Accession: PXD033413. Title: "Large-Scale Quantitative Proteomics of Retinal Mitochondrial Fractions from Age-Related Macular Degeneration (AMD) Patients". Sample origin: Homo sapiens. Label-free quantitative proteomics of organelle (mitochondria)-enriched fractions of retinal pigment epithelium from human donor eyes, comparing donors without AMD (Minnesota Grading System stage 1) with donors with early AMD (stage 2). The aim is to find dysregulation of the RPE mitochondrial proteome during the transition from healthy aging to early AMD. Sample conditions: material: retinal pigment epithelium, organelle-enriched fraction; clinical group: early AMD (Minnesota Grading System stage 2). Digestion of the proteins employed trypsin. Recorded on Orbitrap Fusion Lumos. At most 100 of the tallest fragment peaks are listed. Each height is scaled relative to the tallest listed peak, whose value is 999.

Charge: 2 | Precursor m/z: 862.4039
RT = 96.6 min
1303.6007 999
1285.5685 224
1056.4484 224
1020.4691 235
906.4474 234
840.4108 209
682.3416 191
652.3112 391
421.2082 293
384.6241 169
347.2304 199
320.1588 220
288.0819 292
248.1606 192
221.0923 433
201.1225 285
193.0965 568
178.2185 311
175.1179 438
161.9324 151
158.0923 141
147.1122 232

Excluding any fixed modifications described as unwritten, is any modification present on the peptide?
No, none to report.

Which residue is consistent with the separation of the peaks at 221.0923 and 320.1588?
The two peaks differ by 99.0665; this matches valine (V), residue mass 99.0684.

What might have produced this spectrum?
GYVTPWNSHGYDVTK
How sure: 99%
Could also be: -

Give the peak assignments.
* 1303.60 = y11+
* 193.10 = a2+
* 221.09 = b2+
* 652.31 = y11++
* 421.21 = b4+
* 201.12 = VT internal
* 1020.47 = y9+
* 906.45 = y8+
* 147.11 = y1+
* 320.16 = b3+
* 347.23 = y3+
* 248.16 = y2+
* 682.34 = y6+

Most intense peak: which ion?
The peak at m/z 1303.6007 belongs to y11+, i.e. the last 11 residues (PWNSHGYDVTK), charge 1+.